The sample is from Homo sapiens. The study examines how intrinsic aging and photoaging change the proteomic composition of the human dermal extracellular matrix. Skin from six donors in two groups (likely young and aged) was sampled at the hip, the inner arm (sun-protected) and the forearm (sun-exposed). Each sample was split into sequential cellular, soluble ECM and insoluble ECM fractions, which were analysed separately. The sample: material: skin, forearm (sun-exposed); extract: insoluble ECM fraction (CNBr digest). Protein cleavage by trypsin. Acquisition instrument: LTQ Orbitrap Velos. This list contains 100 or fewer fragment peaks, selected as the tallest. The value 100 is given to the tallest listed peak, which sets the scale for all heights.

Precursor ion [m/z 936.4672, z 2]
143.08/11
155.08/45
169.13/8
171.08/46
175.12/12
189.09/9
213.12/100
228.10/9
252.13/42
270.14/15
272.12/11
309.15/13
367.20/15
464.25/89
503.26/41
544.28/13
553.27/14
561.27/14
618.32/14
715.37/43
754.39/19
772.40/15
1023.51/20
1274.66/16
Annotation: 155.08 -> int. GP, 213.12 -> y2, 252.13 -> y3-H2O, 270.14 -> y3, 309.15 -> int. GPPG, 367.20 -> y4, 464.25 -> y5, 503.26 -> int. PPGPPG, 618.32 -> y7, 715.37 -> y8, 772.40 -> y9, 1023.51 -> y12, 1274.66 -> y15
Likeliest peptide: TGDAGPVGPPGPPGPPGPPGPP - 90%
Mods: none
Molecular formula: C85H126N22O26
Theoretical neutral mass: 1870.9214 Da
Explained intensity: 74%
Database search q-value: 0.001
Source protein: Collagen alpha-1(I) chain (COL1A1, P02452)
Species: Homo sapiens